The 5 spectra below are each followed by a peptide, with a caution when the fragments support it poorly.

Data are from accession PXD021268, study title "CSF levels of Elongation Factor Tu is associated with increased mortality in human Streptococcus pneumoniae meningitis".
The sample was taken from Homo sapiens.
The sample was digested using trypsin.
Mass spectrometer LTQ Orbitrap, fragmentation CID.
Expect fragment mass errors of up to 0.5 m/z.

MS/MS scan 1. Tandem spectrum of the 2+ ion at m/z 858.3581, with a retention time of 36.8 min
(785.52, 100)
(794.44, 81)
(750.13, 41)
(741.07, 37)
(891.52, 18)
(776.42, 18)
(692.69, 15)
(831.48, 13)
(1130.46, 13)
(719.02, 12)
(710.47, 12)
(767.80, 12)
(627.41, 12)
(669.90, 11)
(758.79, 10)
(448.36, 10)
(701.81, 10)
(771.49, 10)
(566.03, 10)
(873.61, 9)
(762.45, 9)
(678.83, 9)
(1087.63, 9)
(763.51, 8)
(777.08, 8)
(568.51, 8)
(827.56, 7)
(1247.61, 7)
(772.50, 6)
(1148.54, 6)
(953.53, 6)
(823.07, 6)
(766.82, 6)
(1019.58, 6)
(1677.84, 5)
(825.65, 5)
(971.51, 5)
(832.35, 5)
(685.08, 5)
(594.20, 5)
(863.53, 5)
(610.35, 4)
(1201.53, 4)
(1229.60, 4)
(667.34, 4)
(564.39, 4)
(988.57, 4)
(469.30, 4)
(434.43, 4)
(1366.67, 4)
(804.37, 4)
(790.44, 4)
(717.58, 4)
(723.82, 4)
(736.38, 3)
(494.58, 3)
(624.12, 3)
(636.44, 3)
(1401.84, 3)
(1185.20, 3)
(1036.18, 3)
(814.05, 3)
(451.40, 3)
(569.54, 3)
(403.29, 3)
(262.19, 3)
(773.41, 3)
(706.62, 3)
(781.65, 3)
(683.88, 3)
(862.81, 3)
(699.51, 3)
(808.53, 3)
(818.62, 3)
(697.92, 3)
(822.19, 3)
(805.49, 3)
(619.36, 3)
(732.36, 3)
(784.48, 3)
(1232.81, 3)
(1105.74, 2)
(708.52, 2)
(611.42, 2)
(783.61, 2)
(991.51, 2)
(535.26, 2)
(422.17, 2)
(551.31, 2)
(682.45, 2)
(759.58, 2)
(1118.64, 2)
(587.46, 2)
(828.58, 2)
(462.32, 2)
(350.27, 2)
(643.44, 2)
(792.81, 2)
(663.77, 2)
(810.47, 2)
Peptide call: FNWYVDGVEVHNAK, carrying a calcium ion in place of two protons (+37.947 Da) at an undetermined site (90%)
Annotation: 262.19 b2, 448.36 b3, 451.40 y4-H2O, 469.30 y4, 551.31 y5-NH3, 568.51 y5, 569.54 y5 isotope, 594.20 b4-NH3, 682.45 a5, 710.47 b5, 719.02 y12-H2O²⁺, 741.07 b12-H2O²⁺, 750.13 b12²⁺, 808.53 b6-NH3, 825.65 b6, 873.61 y8-H2O, 891.52 y8, 988.57 y9-H2O, 1087.63 y10-H2O, 1105.74 y10, 1130.46 b9-H2O, 1148.54 b9, 1229.60 b10-H2O, 1247.61 b10, 1366.67 b11-H2O

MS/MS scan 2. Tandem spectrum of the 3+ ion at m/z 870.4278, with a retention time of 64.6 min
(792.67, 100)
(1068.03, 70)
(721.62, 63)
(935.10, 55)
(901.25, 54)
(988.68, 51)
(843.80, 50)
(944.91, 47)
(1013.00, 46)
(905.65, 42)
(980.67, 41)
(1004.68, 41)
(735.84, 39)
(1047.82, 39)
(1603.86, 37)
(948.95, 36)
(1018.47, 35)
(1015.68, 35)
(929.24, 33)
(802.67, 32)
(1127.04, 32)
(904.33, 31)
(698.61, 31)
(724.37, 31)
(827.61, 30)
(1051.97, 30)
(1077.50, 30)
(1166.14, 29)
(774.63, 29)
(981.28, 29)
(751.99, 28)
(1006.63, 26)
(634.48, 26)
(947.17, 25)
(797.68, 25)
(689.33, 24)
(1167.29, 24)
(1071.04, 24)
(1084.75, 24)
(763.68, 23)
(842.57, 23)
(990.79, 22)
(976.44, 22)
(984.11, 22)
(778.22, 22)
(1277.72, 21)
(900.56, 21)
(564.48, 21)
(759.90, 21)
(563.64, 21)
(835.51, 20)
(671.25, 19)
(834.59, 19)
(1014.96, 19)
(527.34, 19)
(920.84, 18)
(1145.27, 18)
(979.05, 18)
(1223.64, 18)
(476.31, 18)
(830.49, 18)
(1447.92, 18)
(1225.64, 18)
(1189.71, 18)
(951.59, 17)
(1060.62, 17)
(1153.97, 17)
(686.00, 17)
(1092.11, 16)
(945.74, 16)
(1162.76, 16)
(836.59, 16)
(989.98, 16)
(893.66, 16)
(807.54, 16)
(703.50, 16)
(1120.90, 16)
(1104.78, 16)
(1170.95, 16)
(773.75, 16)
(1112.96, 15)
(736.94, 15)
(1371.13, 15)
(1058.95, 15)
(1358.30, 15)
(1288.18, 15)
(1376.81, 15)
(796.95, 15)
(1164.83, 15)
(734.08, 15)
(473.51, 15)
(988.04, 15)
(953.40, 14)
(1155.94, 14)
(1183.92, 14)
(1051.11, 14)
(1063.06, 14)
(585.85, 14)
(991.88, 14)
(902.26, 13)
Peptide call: unknown

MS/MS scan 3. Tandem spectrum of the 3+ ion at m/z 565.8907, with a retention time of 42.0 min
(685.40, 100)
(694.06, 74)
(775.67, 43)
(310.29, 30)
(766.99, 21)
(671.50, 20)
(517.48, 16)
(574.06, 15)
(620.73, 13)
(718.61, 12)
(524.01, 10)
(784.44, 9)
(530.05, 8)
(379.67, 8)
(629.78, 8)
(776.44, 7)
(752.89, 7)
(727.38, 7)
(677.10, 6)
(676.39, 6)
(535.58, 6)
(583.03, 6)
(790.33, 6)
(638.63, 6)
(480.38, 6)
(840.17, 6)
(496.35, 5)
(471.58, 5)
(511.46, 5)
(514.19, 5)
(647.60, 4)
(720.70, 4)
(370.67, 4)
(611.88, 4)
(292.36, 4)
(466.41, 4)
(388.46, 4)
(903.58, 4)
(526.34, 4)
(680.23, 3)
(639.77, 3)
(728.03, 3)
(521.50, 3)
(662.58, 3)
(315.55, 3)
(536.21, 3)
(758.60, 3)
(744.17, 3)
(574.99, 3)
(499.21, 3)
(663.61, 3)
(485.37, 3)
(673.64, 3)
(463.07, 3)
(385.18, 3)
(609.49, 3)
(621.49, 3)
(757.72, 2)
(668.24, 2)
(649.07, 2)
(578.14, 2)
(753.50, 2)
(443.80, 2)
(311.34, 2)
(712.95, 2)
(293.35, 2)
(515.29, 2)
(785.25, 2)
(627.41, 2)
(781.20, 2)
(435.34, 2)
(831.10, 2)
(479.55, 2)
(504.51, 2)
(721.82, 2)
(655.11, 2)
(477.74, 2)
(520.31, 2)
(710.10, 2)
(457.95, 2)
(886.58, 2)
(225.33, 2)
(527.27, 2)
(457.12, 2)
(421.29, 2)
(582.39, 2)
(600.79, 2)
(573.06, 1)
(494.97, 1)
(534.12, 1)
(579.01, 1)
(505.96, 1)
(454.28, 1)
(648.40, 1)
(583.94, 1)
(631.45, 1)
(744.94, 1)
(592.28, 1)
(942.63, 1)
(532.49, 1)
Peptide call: QNC[Carbamidomethyl]ELFEQLGEYK, carrying a calcium ion in place of two protons (+37.947 Da) at an undetermined site (90%)
Annotation: 310.29 y2, 574.06 y9-H2O²⁺, 694.06 b11²⁺, 718.61 y11-H2O²⁺ or y11-NH3²⁺, 775.67 b12²⁺, 784.44 y12²⁺

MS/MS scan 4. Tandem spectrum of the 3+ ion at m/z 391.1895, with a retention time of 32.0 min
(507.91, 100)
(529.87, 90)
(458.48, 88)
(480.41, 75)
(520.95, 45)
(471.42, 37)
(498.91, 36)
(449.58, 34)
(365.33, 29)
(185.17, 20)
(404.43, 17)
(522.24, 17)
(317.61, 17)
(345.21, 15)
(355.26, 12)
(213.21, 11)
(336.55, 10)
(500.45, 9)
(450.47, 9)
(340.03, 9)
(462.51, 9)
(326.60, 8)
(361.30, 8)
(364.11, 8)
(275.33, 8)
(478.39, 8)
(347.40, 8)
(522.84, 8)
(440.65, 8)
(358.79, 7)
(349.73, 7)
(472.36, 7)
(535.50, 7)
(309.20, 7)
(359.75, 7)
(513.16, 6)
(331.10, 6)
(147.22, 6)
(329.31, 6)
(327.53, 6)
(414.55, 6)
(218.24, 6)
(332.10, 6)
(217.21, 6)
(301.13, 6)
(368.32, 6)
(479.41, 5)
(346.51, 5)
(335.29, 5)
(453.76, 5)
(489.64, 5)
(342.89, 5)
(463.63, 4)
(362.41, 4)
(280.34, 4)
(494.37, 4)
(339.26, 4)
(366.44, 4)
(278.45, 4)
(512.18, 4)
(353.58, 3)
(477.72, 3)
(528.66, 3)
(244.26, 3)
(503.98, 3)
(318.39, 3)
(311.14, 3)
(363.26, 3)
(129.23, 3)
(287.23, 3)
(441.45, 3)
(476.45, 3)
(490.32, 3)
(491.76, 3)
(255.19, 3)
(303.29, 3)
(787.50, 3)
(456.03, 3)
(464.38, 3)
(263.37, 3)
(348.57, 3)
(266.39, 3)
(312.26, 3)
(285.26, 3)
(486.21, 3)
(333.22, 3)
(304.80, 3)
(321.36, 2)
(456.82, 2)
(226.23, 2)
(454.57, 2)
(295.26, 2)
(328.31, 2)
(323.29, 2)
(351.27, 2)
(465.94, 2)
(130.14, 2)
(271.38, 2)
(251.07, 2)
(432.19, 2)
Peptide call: QQQQQQQQK (40%); or other (60%)
Annotation: 449.58 b7²⁺, 458.48 y7²⁺, 522.24 y8²⁺, 787.50 y6

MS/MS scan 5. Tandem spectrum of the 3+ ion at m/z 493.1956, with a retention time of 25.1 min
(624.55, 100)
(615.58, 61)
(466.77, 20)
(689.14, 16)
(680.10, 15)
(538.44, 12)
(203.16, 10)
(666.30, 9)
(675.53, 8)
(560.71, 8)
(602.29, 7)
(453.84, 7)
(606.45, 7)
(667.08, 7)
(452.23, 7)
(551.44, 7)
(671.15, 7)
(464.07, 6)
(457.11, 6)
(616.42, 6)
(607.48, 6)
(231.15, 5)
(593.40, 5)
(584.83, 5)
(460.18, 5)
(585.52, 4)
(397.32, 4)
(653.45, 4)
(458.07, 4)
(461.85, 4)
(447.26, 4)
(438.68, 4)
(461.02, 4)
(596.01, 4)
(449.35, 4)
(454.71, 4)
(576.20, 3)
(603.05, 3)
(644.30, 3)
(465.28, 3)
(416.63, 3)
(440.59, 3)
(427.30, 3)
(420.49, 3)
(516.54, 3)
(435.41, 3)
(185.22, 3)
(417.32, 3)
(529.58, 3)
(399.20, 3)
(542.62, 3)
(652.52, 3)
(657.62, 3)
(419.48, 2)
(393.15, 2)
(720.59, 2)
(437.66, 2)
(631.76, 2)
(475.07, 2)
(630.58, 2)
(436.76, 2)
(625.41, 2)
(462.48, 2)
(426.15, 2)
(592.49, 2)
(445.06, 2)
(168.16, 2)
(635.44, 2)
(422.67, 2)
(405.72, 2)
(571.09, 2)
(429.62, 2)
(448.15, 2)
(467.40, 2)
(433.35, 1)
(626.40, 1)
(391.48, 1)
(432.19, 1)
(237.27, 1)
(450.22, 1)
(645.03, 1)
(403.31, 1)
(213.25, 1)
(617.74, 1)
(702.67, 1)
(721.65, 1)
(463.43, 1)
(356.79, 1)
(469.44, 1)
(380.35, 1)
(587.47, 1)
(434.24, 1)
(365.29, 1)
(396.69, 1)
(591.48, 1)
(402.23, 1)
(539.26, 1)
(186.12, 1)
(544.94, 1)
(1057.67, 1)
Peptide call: TEGDGVYTLNNEK + a calcium ion in place of two protons (+37.947 Da) (site open) (70%); or other (30%)
Annotation: 203.16 a2, 231.15 b2, 538.44 y9²⁺, 615.58 y11-H2O²⁺, 624.55 y11²⁺, 666.30 b12²⁺, 680.10 y12-H2O²⁺ or y12-NH3²⁺, 689.14 y12²⁺